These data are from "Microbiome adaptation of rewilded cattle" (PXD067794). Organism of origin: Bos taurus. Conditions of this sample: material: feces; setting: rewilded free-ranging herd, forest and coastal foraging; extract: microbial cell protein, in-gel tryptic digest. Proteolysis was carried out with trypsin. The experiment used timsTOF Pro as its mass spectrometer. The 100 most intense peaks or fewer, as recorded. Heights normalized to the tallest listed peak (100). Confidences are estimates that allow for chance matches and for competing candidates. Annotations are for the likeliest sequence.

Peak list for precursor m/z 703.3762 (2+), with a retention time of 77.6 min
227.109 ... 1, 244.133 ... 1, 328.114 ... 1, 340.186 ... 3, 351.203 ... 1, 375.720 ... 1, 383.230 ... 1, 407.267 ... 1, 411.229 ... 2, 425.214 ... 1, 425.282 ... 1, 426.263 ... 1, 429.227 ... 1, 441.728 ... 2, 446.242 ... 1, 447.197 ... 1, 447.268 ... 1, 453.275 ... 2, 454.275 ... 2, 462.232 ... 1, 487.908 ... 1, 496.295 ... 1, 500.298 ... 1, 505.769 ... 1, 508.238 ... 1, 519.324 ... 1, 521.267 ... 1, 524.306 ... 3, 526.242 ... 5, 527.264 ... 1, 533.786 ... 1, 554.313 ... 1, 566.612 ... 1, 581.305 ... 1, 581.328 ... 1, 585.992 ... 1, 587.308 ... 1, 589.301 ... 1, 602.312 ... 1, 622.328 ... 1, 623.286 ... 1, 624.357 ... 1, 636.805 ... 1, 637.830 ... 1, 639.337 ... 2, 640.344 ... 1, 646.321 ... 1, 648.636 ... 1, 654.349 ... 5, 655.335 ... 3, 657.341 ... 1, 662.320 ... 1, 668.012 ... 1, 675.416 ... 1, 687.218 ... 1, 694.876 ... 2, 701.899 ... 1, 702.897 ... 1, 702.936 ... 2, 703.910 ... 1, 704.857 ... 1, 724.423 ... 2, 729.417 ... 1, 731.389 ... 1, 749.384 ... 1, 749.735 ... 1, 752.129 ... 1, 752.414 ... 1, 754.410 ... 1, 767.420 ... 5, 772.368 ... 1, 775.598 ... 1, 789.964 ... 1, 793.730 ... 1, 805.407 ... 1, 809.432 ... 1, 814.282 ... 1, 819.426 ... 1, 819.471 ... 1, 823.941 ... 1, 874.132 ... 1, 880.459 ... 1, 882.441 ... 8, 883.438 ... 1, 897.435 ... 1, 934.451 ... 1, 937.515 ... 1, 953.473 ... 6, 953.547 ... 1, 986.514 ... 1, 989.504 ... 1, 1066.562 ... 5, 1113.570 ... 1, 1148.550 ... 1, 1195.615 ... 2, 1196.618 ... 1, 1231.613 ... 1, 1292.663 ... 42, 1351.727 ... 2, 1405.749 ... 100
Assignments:
- 340.19: b3+
- 441.73: y7++
- 446.24: int. LGQF
- 453.28: b4+
- 524.31: b5+
- 533.79: y9++
- 589.30: y10-H2O++
- 637.83: y11-H2O++
- 639.34: b6+
- 640.34: b6+ isotope
- 654.35: y5+
- 694.88: precursor-NH3++
- 724.42: a7+
- 752.41: b7+
- 767.42: y6+
- 809.43: b8+
- 882.44: y7+
- 883.44: y7+ isotope
- 937.52: b9+
- 953.47: y8+
- 1066.56: y9+
- 1195.62: y10+
- 1196.62: y10+ isotope
- 1231.61: b11+
- 1292.66: y11+
- 1405.75: precursor+
Peptide: LPELADLGQFFR (prob. 99%)
Mods: none
Molecular formula: C66H100N16O18
Mass error: -1.6 ppm
Intensity explained: 73%
From protein: Long-chain-fatty-acid--CoA ligase (ACSL6, A0A3Q1NEA4)
Residues: 37-48
Precursor neutral mass: 1404.738 Da
Order not shown by the fragments: none